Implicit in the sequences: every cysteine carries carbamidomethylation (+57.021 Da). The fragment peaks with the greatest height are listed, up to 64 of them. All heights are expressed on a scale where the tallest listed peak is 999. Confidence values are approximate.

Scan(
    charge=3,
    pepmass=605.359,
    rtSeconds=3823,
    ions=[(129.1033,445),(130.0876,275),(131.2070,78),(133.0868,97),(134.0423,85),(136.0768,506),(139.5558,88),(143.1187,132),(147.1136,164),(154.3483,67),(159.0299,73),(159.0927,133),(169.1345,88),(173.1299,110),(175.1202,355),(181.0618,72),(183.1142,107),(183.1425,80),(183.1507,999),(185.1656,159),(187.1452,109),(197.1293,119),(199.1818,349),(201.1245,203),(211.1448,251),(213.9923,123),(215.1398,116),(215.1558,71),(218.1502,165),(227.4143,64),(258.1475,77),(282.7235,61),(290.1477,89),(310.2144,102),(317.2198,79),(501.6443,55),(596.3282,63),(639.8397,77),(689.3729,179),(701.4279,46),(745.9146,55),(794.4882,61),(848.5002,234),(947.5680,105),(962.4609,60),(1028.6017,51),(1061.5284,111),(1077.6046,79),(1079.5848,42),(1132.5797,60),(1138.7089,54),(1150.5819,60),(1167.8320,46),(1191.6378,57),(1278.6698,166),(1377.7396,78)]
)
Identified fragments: y1 = 147.11 | y2 = 218.15 | y3 = 317.22 | y6 = 701.43 | y7 = 848.50 | y8 = 947.57 | y10 = 1191.64 | y10^2+ = 596.33 | y11 = 1278.67 | y11^2+ = 639.84 | y12 = 1377.74 | y12^2+ = 689.37 | y13^2+ = 745.91 | y1-H2O = 129.10 | y1-NH3 = 130.09 | y2-NH3 = 201.12 | a2 = 199.18 | int PLV = 310.21
Peptide call: LLPLVSDEVFIRDVAK (secure, 98%)
Explained intensity: 36%
Bonds covered: 10 of 15
Species: Homo sapiens
Observed mass: 1813.055 Da
Residues the ladder does not order: L1-P3, D7-E8, I11-D13

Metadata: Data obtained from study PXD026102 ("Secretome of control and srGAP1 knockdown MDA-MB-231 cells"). The sample was sourced from Homo sapiens. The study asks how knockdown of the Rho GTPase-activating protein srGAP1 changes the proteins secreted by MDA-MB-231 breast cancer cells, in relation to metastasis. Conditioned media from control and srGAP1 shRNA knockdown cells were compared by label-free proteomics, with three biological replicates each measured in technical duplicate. Peptides were produced with trypsin as the protease. Note that the instrument was Q Exactive HF.